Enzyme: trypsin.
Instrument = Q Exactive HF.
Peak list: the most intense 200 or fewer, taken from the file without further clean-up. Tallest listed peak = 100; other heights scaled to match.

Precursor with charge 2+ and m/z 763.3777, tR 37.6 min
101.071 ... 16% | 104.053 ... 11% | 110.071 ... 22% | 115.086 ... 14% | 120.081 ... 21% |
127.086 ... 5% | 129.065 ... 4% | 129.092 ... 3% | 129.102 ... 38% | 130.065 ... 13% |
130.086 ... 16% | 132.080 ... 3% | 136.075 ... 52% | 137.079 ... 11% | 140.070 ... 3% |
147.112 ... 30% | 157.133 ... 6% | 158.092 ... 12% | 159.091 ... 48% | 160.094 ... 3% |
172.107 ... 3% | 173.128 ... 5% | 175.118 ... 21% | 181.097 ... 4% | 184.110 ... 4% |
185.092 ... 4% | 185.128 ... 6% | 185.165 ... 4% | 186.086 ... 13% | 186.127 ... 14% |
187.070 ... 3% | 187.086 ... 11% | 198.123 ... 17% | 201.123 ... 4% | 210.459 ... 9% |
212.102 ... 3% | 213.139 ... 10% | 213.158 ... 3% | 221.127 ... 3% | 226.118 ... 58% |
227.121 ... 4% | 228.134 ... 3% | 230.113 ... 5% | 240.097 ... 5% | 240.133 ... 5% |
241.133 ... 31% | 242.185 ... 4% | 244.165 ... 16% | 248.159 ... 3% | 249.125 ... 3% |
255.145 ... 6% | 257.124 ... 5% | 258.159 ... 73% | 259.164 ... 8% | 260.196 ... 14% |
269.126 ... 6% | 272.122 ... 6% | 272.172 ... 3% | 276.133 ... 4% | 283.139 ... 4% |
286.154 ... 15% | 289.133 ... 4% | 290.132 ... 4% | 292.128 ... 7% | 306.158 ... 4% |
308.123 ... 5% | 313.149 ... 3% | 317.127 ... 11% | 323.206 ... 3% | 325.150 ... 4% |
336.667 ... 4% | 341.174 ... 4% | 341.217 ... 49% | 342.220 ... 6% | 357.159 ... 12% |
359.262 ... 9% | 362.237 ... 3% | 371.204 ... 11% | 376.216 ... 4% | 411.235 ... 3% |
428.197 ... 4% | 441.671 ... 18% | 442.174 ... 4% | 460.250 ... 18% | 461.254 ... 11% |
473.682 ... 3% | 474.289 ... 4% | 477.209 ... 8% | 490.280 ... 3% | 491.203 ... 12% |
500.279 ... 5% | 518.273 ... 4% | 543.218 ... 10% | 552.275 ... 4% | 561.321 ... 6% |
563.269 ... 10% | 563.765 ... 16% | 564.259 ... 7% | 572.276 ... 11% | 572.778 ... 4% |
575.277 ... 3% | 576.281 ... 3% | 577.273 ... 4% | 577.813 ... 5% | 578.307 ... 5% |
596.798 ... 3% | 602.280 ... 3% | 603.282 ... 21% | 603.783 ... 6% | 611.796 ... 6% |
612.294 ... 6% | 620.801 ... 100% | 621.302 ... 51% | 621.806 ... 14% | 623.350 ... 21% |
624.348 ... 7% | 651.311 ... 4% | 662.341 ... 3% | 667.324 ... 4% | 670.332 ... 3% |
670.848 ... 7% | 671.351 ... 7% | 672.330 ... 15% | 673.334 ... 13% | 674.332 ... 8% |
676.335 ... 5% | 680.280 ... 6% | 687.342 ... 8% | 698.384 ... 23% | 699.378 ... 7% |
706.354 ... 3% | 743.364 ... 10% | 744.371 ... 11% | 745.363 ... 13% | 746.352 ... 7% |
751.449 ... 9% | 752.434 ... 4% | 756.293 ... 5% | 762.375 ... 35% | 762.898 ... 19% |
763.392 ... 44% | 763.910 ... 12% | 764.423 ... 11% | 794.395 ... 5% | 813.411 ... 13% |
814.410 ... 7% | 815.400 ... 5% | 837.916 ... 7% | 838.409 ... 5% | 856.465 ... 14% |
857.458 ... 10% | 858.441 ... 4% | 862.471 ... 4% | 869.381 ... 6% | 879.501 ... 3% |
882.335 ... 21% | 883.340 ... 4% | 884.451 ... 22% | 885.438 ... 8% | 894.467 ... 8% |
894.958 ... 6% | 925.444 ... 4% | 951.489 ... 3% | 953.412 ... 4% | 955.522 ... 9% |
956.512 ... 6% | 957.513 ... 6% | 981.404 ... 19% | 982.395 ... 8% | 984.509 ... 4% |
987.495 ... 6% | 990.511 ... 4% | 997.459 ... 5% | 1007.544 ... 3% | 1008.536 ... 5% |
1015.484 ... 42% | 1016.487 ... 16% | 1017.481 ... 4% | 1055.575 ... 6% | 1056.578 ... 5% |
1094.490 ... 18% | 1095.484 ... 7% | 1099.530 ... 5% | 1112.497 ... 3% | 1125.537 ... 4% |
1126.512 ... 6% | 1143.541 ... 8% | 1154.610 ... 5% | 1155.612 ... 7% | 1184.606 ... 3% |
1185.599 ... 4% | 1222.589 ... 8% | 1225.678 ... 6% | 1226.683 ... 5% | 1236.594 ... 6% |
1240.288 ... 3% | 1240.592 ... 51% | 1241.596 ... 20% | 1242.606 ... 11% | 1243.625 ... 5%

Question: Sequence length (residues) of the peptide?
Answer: 13 amino acid residues.

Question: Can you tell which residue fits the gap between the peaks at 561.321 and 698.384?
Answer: With a residue mass of 137.059, histidine (H) matches the gap of 137.063.

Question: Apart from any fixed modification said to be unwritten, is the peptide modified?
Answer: Modifications to report: none.

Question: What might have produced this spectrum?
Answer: WVPQMADHSDVLK
Posterior probability: 99%
Close rivals: none found

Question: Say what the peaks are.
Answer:
620.801 y11²⁺
258.159 a2
621.302 y11²⁺ isotope
1240.592 y11
159.091 imm W
1015.484 y9
129.102 y1-H2O
147.112 y1
698.384 y6
110.071 imm H
884.451 y8
1241.596 y11 isotope
130.086 y1-NH3
101.071 imm Q
563.765 y10-NH3²⁺
1016.487 y9 isotope
286.154 b2
260.196 y2
621.806 y11²⁺ 2nd isotope
813.411 y7
357.159 internal PQM
1242.606 y11 2nd isotope
104.053 imm M
572.276 y10²⁺
563.269 y10-H2O²⁺
543.218 internal PQMAD
359.262 y3
1222.589 y11-H2O
1143.541 y10
259.164 a2 isotope
814.410 y7 isotope
561.321 y5
1126.512 y10-NH3
680.280 internal PQMADH
611.796 y11-H2O²⁺
612.294 y11-H2O²⁺ isotope
428.197 internal PQMA
572.778 y10²⁺ isotope
242.185 y2-H2O
1125.537 y10-H2O
474.289 y4
670.332 y12²⁺
160.094 imm W isotope
Likely co-fragmented peptide: LAWFQQKPGQPPK, 2+, precursor 762.92. Ions: b2 185.128, y2 244.165, y3 341.217, b3 371.204, b4 518.273, y6 623.350, y8 879.501